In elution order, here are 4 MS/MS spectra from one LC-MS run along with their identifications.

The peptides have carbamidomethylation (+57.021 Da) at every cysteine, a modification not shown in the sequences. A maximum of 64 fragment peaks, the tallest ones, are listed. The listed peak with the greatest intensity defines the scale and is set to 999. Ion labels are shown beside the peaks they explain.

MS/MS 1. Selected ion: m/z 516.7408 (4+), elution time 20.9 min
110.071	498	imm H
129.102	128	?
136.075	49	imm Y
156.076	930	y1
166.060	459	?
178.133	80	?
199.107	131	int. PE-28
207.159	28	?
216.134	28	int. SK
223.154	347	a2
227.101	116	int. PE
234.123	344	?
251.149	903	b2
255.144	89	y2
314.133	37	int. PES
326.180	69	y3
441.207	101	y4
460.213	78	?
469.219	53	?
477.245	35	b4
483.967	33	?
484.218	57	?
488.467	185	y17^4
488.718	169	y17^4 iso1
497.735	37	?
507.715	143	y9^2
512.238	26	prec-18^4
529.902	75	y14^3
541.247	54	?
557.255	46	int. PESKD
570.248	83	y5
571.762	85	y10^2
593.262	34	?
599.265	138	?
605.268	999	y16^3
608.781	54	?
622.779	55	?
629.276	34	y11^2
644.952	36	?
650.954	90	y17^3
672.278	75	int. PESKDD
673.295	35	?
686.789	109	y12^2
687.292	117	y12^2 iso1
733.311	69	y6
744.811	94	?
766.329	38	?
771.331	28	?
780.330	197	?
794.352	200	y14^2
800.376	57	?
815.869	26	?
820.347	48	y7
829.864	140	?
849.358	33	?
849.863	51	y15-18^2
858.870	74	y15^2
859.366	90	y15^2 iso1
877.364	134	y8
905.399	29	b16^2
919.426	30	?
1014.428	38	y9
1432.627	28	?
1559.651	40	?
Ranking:
1. LHPESKDDKHGSYEDAVH (prob. 0.99)
Chemical formula: C88H130N26O32
Backbone bonds with an ion: 16 of 17

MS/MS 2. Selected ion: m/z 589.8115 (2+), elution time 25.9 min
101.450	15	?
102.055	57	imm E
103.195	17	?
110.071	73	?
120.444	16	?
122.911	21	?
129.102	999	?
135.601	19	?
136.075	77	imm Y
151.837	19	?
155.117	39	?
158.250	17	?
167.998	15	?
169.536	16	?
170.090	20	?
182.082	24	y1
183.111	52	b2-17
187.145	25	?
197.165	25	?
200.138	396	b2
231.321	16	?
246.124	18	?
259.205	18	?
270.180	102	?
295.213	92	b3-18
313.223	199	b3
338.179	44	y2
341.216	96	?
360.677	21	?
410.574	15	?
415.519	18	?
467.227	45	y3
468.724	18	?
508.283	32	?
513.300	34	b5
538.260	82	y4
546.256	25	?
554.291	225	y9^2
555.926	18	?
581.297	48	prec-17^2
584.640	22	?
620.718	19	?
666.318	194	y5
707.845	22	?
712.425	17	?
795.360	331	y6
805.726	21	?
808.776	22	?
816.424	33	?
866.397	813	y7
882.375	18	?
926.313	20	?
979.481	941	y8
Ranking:
1. AKLAEQAERY (prob. 0.99)
Chemical formula: C51H83N15O17
Backbone bonds with an ion: 9 of 9

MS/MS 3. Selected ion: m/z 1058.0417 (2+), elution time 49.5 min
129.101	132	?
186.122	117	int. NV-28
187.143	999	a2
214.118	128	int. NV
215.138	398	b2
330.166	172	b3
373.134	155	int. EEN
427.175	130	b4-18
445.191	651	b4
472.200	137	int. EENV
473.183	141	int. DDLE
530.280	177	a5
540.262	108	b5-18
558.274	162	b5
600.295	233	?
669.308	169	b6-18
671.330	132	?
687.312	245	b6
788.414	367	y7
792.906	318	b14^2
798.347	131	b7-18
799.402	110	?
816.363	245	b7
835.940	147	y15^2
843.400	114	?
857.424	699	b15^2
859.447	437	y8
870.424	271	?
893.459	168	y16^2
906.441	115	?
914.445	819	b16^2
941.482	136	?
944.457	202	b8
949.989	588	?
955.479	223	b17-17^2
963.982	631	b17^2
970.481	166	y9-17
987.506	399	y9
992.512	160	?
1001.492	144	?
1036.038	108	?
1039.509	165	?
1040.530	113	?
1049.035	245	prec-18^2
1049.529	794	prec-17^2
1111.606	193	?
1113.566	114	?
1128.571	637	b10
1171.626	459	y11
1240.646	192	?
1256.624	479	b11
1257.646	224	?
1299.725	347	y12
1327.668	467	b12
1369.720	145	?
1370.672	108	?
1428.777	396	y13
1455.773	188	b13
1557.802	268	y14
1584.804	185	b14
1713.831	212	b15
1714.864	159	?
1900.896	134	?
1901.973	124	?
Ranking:
1. TIDDLEEKLAQAKEENVGL (prob. 0.99)
Chemical formula: C90H151N23O35
Backbone bonds with an ion: 15 of 18

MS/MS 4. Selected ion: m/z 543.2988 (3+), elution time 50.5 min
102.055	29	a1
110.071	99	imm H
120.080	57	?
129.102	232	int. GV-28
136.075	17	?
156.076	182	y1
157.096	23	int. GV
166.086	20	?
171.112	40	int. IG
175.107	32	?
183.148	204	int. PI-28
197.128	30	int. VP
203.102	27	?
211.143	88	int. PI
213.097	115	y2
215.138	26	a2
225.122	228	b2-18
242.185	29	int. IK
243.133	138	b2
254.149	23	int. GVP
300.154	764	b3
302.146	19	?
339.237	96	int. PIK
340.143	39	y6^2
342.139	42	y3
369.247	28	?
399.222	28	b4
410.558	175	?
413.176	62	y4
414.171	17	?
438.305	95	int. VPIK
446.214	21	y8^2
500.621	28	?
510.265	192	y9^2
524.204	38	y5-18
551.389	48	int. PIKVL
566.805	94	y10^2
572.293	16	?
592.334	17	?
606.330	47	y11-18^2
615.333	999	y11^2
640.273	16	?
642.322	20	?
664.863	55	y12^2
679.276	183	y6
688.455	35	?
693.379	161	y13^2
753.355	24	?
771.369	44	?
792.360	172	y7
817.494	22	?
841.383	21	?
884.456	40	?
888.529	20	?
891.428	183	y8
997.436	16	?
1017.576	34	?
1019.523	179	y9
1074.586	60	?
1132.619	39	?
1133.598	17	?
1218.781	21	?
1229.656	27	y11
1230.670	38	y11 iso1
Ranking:
1. (+42.01)-SIGVPIKVLHEAEGH (prob. 0.99)
Chemical formula: C73H118N20O22
Backbone bonds with an ion: 12 of 14

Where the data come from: Organism: Homo sapiens. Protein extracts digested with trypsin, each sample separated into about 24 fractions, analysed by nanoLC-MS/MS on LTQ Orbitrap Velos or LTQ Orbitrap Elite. Fragmentation: HCD.